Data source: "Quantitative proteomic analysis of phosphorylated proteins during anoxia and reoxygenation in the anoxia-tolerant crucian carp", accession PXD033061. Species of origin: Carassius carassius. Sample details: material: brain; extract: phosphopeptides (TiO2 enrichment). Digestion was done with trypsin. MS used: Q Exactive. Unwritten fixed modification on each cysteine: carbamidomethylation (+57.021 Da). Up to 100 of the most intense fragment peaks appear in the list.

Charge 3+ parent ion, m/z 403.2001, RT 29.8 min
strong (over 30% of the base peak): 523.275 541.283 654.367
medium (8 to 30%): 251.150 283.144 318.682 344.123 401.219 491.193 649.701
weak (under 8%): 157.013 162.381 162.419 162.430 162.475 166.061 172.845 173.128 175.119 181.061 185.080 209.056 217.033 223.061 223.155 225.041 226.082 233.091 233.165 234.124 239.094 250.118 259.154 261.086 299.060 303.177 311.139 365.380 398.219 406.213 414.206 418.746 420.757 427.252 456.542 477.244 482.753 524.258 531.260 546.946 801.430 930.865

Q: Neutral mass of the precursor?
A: Using (m/z − 1.00728) × 3, the mass is 1206.578 Da.

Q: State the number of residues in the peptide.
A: 9 residues long.

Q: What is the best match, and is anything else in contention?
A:
1. ENYFIHTQR (0.99)

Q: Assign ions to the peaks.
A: 175.119 y1; 223.155 internal IH-CO; 226.082 b2-H2O; 251.150 internal IH; 283.144 internal YF-CO; 303.177 y2; 311.139 internal YF; 318.682 y5-H2O(2+); 398.219 internal FIH; 401.219 y6(2+); 482.753 y7(2+); 523.275 y4-H2O; 524.258 y4-NH3; 531.260 y8-NH3(2+); 541.283 y4; 654.367 y5; 801.430 y6

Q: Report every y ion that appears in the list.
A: y1, y2, y4, y5, y6 and y7.

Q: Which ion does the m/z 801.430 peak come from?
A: That peak, m/z 801.430, is y6: the last 6 residues (FIHTQR), charge 1+.

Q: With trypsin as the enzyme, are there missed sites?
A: No missed cleavages.